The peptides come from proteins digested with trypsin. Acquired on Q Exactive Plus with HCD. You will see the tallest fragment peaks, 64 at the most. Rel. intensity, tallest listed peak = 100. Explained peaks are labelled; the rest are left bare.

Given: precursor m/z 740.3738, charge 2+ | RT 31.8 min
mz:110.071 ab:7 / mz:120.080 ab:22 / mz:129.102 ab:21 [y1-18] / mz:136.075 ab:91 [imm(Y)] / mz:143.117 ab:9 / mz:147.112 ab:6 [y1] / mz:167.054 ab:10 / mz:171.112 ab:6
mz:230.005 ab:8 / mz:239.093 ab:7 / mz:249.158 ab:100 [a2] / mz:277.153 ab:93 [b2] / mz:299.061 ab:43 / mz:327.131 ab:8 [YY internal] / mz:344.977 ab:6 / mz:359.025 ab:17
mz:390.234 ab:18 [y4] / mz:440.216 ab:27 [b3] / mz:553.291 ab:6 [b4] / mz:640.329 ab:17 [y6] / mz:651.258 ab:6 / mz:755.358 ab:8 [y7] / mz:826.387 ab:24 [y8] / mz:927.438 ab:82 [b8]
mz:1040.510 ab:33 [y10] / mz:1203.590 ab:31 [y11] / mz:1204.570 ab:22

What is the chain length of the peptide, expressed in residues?
Residues: 13.

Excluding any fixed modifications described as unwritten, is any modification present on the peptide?
Nope.

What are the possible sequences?
IYYLTADSYTAAK (confidence 99%)

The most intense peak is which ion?
The m/z 249.158 peak is a2, meaning the first 2 residues (IY), charge 1+, minus CO.

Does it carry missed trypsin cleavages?
Count: 0.

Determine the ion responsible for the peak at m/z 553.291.
The identity of the m/z 553.291 peak is b4: the first 4 residues (IYYL), charge 1+.